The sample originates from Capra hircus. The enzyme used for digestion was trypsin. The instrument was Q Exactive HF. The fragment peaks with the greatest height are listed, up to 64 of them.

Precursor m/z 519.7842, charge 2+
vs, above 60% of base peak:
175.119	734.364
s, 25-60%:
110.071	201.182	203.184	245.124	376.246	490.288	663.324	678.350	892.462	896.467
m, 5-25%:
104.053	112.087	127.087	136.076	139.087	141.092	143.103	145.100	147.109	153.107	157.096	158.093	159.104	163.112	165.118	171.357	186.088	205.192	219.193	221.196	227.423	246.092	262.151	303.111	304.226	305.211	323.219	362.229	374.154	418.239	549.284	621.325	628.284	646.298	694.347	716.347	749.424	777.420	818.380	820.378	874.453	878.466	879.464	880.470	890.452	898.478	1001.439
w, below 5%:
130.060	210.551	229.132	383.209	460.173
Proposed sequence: [iTRAQ8plex]-ANMGVSR (confident, 99%)
Modified residues: an iTRAQ 8-plex tag on the N-terminus
Theoretical neutral mass: 1037.5595 Da
Precursor error: -5.4 ppm
Matched intensity: 35%
Bonds covered: 6 of 6
Protein match: TBC1 domain family member 13 (TBC1D13, A0A8C2SKU5)
Protein positions: 86-92
Taxon: Capra hircus
Neutral mass: 1037.554 Da
Order not fixed by the main ion series: none
What each peak is: y1 at 175.119; y2 at 262.151; y4 at 418.239; y5 at 549.284; y6 at 663.324; b1 at 376.246; b2 at 490.288; b3 at 621.325; b4 at 678.350; b5 at 777.420; y1-NH3 at 158.093; y2-NH3 at 245.124; y6-NH3 at 646.298; a5 at 749.424; int. NMG at 303.111; imm(M) at 104.053; imm(R-NH3) at 112.087; intact tag at 305.211